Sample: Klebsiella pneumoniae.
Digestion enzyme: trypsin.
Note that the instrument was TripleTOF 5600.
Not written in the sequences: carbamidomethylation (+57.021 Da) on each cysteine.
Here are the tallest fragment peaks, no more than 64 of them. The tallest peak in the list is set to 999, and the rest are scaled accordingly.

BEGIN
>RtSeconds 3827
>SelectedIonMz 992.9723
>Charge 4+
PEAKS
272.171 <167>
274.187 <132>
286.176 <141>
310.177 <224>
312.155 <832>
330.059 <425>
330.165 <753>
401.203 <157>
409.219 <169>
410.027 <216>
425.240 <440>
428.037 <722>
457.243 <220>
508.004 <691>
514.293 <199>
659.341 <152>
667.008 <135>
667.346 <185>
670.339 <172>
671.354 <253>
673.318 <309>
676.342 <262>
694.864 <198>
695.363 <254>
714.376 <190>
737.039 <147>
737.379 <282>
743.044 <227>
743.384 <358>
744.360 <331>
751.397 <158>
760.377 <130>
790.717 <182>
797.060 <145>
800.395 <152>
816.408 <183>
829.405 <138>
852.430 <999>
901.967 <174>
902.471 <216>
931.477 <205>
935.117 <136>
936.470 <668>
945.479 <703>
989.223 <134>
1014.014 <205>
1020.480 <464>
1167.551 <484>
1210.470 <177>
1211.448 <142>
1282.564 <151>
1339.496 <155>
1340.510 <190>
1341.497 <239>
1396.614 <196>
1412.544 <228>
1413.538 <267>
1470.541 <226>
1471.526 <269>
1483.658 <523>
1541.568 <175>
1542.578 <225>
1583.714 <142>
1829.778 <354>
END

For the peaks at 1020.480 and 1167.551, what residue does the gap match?
Difference 147.071, in line with phenylalanine (F) (residue mass 147.068).

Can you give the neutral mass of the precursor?
3967.860 Da, which is the difference m/z − 1.00728 multiplied by 4.

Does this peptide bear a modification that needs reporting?
None to report.

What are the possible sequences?
YRENRPGYPAIAISDVSHLSCVSNDFGYEYVFSR, 99%

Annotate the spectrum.
y_3 at 409.219, b_11 2+ at 659.341, y_5 at 671.354, b_18 3+ at 676.342, b_12 2+ at 694.864, b_12 2+ M+1 at 695.363, b_20 3+ at 743.044, b_20 3+ M+1 at 743.384, b_13 2+ at 751.397, y_6 at 800.395, b_6 at 816.408, b_22 3+ at 829.405, b_15 2+ at 852.430, b_16 2+ at 901.967, b_16 2+ M+1 at 902.471, b_17-H2O 2+ at 936.470, b_17 2+ at 945.479, b_18 2+ at 1014.014, y_8 at 1020.480, y_9 at 1167.551, y_10 at 1282.564, y_11 at 1396.614, y_12 at 1483.658, y_15 at 1829.778